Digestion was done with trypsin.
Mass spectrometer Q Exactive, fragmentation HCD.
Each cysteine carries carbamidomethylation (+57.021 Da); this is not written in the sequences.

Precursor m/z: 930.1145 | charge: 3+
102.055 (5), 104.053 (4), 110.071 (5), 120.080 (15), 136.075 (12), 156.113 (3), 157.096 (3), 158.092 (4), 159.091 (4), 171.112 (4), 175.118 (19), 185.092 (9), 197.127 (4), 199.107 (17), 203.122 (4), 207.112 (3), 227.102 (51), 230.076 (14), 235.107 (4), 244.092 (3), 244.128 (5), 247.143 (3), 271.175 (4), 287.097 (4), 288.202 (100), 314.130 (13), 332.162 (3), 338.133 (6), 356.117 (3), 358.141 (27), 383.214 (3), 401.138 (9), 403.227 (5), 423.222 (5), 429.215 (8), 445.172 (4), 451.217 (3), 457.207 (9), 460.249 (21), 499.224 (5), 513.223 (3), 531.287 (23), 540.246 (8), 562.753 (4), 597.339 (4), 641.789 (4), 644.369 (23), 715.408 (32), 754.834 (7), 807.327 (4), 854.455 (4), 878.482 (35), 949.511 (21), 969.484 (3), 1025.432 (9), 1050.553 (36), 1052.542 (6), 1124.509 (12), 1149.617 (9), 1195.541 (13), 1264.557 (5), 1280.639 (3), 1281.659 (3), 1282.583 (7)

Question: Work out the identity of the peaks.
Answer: y1 +R (175.118), y2 +L (288.202), y3 +D (403.227), y4 +G (460.249), y5 +A (531.287), y6 +I (644.369), y7 +A (715.408), y8 +Y (878.482), y9 +A (949.511), y10 +T (1050.553), y11 +V (1149.617), b2 +ND (230.076), b3 +G (287.097), b4 +N (401.138), b8 (807.327), b10 +AF (1025.432), b10++ (513.223), b11 +V (1124.509), b11++ (562.753), b12 +A (1195.541), b13 +S (1282.583), b13++ (641.789), b15++ +PE (754.834), y1-NH3 (158.092), y2-NH3 (271.175), b13-H2O (1264.557), int(SP-CO) (157.096), int(VA) (171.112), int(SP) (185.092), int(PE-CO) (199.107), int(AY-CO) (207.112), int(PE) (227.102), int(AY) (235.107), int(AGD) (244.092), int(FV) (247.143), int(MVT) (332.162), int(PEM) (358.141), int(SPEM) (445.172), int(PEMV) (457.207), imm. E (102.055), imm. M (104.053), imm. H (110.071), imm. F (120.080), imm. Y (136.075)

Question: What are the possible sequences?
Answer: NDGNPATHAFVASPEMVTAYAIAGDLR
Conf.: near certain
Lower-ranked matches: none